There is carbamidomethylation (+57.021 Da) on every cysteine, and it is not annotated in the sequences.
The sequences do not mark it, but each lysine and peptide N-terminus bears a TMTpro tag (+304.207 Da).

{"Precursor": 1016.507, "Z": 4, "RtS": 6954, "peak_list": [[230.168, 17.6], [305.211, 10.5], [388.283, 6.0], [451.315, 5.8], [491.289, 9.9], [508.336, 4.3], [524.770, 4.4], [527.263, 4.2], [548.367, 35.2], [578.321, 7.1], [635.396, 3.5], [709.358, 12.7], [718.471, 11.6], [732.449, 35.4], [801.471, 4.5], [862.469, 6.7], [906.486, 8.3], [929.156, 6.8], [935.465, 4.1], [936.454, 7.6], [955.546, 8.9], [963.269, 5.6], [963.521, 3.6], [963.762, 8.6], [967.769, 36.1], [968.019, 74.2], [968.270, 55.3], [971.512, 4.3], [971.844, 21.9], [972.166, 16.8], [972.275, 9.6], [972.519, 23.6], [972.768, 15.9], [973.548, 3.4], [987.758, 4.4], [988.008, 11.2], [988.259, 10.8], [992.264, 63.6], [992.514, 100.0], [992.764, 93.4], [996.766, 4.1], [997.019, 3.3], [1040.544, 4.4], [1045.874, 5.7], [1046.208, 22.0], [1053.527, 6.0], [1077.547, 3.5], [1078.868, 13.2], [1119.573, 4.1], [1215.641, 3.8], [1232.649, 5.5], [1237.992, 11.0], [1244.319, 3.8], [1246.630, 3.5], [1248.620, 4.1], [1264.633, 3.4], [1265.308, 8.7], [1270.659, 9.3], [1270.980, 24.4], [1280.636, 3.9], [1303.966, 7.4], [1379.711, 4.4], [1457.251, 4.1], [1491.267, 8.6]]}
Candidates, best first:
- WSMPELAEVEENKKMS[Phospho]QPGS[Phospho]PSPK [near certain, 99%]
Modifications: phosphorylation on S16 and phosphorylation on S20; Elemental formula: C148[13C]28H286N34[15N]8O57P2S2; Monoisotopic mass: 4062.0391 Da; Observed mass: 4061.999 Da; Stretches of unproven order: P4-A7, V9-Q17, P18-S20
Peak identities: 305.211 (whole tag) | 451.315 (y1) | 491.289 (b1) | 527.263 (y7 2+) | 548.367 (y2) | 578.321 (b2) | 635.396 (y3) | 709.358 (b3) | 732.449 (y4) | 801.471 (y5-H3PO4) | 955.546 (y7-H3PO4) | 1053.527 (y7) | 1119.573 (b7) | 1248.620 (b8)

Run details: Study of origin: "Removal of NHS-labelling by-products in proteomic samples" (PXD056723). The study's record names Homo sapiens and Bos taurus. Tryptic digests labelled with TMTpro, quenched/treated with Tris, hydroxylamine or methylamine (or methanol, ammonium hydroxide for protein mix, 3 h); channels pooled and phosphopeptides enriched with magnetic Zr IMAC beads; LC-MS/MS on Orbitrap Ascend. Conditions of this sample: strain: Expi293; material: cell line tryptic peptides; treatment: pooled quench conditions; extract: phosphopeptide enriched (Zr IMAC); pooled channels: Tris, hydroxylamine, methylamine quench. Proteolysis: trypsin. The mass spectrometer used was Orbitrap Ascend, with HCD as the fragmentation method.